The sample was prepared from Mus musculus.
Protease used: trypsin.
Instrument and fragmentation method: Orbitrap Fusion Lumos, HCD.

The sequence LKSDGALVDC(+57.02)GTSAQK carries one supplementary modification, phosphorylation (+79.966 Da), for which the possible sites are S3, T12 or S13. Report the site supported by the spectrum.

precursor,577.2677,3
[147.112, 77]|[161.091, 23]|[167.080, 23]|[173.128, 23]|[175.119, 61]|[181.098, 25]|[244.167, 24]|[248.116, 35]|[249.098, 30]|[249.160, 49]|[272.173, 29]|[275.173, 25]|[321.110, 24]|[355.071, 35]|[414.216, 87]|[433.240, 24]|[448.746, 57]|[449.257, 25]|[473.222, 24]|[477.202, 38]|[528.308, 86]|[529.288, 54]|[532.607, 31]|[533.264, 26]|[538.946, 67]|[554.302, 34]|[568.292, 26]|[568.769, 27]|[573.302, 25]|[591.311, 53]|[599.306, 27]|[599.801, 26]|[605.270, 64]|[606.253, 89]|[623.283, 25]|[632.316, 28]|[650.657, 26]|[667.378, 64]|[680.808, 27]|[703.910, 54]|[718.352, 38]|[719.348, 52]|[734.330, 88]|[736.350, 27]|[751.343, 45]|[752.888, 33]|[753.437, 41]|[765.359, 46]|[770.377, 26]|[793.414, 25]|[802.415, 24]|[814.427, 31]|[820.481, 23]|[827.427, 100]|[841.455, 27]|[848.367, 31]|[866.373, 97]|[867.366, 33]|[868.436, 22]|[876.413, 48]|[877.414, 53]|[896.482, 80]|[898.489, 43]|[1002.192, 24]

Modified at S3: LKS(+79.97)DGALVDC(+57.02)GTSAQK. The ions y6 at 591.311, b7 at 765.359 and y8 at 866.373 fit S3 and not T12. The signal assigned to y6 at 591.311, b7 at 765.359 and y8 at 866.373 is compatible with S3 and not with S13.

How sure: secure, 99%
Peaks accounted for:
y1	147.112
y2	275.173
y4	433.240
b6-H3PO4	554.302
y6-H2O	573.302
y6	591.311
b7-H3PO4	667.378
y7	751.343
b7	765.359
y8-H2O	848.367
y8	866.373